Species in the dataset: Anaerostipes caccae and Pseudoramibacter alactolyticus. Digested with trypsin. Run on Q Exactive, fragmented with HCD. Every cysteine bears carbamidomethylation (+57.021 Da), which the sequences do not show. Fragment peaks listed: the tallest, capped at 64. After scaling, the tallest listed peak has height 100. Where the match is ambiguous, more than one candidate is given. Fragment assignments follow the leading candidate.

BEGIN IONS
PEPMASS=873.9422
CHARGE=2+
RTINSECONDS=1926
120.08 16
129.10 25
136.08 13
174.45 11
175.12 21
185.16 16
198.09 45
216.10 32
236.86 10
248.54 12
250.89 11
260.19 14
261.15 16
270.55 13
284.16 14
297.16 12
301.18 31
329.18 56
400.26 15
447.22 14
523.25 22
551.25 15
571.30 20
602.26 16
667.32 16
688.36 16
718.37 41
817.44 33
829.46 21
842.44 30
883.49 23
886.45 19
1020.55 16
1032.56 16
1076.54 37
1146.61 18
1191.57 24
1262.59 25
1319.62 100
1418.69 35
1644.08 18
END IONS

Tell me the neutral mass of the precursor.
1745.870 Da, from (m/z − 1.00728) × 2.

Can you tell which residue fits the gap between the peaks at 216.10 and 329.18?
It works out to 113.08, which fits leucine or isoleucine (L/I) (residue mass 113.08).

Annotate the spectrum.
  260.19 y2
  718.37 y7
  817.44 y8
  1076.54 y10
  1191.57 y11
  1262.59 y12
  1319.62 y13
  1418.69 y14
  216.10 b3
  329.18 b4
  129.10 y1-H2O
  198.09 b3-H2O
  301.18 a4

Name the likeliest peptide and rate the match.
{"GSALVGADCVVGNSAELK": 0.99}

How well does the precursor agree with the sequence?
We calculate m/z 873.9382, so the error is +4.6 ppm.